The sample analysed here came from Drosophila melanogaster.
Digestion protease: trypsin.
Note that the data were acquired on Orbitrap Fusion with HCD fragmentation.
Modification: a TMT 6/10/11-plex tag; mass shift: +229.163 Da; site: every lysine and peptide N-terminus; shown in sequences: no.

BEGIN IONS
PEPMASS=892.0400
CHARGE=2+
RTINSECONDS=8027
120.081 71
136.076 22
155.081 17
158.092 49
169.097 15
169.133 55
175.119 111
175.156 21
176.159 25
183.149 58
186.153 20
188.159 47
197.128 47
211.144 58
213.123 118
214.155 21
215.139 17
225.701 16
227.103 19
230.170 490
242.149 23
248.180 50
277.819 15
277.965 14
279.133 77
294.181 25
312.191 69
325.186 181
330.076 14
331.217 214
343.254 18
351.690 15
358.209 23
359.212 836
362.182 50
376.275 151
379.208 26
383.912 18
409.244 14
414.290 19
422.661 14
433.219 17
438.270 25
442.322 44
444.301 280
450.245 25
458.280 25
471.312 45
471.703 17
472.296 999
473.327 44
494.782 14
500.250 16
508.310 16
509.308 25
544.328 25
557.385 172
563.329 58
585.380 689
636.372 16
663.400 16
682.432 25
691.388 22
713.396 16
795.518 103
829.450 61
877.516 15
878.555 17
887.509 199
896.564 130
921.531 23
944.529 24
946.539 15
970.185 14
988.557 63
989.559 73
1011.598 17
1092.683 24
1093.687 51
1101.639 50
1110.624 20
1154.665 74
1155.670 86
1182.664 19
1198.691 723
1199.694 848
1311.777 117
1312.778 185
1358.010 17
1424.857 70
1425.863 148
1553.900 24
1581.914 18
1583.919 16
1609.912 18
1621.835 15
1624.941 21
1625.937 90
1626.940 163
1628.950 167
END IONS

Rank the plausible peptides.
ELLPLTPVQLAGFR
Confidence in the match: very high

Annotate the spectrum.
ion	m/z
y1+	175.119
y3+	379.208
y4+	450.245
y5+	563.329
y6+	691.388
y8+	887.509
y9+	988.557
y9++	494.782
y10+	1101.639
y11+	1198.691
y12+	1311.777
y13+	1424.857
b1+	359.212
b2+	472.296
b3+	585.380
b4+	682.432
b5+	795.518
b6+	896.564
b8+	1092.683
y1-NH3+	158.092
y3-NH3+	362.182
y4-NH3+	433.219
b6-H2O+	878.555
a1+	331.217
a2+	444.301
a3+	557.385
internal PV-CO	169.133
internal LP-CO	183.149
internal PV	197.128
internal LP	211.144
internal QL-CO	214.155
internal LT	215.139
internal QL	242.149
internal PLT-H2O	294.181
internal PLT	312.191
internal PVQ	325.186
internal PLTP	409.244
internal PVQL	438.270
internal PLTPV	508.310
internal PVQLA	509.308
internal PLTPVQ	636.372
F immonium	120.081
tag ion	230.170
y9+ isotope	989.559
y11+ isotope	1199.694
y12+ isotope	1312.778

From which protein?
Mediator of RNA polymerase II transcription subunit 19 (MED19, Q9VVL6), residues 128 to 141.

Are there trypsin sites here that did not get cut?
Zero.